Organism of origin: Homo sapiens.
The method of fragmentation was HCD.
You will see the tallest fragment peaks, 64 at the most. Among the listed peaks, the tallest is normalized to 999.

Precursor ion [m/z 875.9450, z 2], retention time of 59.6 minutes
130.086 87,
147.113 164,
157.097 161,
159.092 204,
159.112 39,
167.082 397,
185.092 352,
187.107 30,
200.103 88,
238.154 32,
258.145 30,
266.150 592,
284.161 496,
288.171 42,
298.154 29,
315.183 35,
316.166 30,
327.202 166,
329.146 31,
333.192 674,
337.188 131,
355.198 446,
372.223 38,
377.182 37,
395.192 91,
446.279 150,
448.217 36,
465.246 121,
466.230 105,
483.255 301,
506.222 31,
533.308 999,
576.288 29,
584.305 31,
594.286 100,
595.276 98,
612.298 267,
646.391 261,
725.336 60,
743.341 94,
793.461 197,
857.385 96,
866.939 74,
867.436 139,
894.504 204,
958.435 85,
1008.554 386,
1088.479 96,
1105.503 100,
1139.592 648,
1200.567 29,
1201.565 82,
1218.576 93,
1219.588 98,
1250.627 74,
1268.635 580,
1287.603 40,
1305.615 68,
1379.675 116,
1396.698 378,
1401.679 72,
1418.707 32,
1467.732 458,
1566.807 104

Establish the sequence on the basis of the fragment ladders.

Precursor m/z 875.9450, charge 2+, neutral mass 1749.875 Da.

Series: y; read from: C-terminus; start: water plus a proton (19.018):
y1 147.113: +128.095 = K
y2 333.192: +186.079 = W
y3 446.279: +113.087 = L/I
y4 533.308: +87.029 = S
y5 646.391: +113.083 = L/I
y6 793.461: +147.070 = F
y7 894.504: +101.043 = T
y8 1008.554: +114.050 = N
y9 1139.592: +131.038 = M
y10 1268.635: +129.043 = E
y11 1396.698: +128.063 = Q
y12 1467.732: +71.034 = A
y13 1566.807: +99.075 = V
Subtracting the last y ion from MH+: 184.08 = a gap that could be P + S

b ladder from the N-terminus, baseline proton = 1.007:
b2 185.092: +184.085 = a gap that could be P + S
b3 284.161: +99.069 = V
b4 355.198: +71.037 = A
b5 483.255: +128.057 = Q
b6 612.298: +129.043 = E
b7 743.341: +131.043 = M
b8 857.385: +114.044 = N
b9 958.435: +101.050 = T
b10 1105.503: +147.068 = F
b11 1218.576: +113.073 = L/I
b12 1305.615: +87.039 = S
b13 1418.707: +113.092 = L/I
The last b ion falls 314.17 short of MH+ minus water, which corresponds to a gap that could be K + W

Together the steps give (184.085 Da)VAQEMNTFLSLWK, with each open stretch written as its mass. I and L are not distinguished.

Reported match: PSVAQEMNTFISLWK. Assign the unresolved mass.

184.085 Da is PS, whose residues add up to 184.085.
The whole peptide comes to 1749.876 Da, against 1749.875 measured.

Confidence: very strong, 99%
Peak identities:
147.113 y1
333.192 y2
446.279 y3
533.308 y4
646.391 y5
793.461 y6
894.504 y7
1008.554 y8
1139.592 y9
1268.635 y10
1396.698 y11
1467.732 y12
1566.807 y13
185.092 b2
284.161 b3
355.198 b4
483.255 b5
612.298 b6
743.341 b7
857.385 b8
958.435 b9
1105.503 b10
1218.576 b11
1305.615 b12
1418.707 b13
130.086 y1-NH3
315.183 y2-H2O
316.166 y2-NH3
1250.627 y10-H2O
1379.675 y11-NH3
167.082 b2-H2O
266.150 b3-H2O
337.188 b4-H2O
465.246 b5-H2O
466.230 b5-NH3
594.286 b6-H2O
595.276 b6-NH3
725.336 b7-H2O
1088.479 b10-NH3
1200.567 b11-H2O
1201.565 b11-NH3
1287.603 b12-H2O
1401.679 b13-NH3
157.097 a2
327.202 a4
584.305 a6
866.939 p-H2O++
867.436 p-NH3++
159.112 int(SV-CO)
187.107 int(SV)
200.103 int(AQ)
258.145 int(SVA)
329.146 int(AQE)
159.092 imm W
1219.588 b11 isotope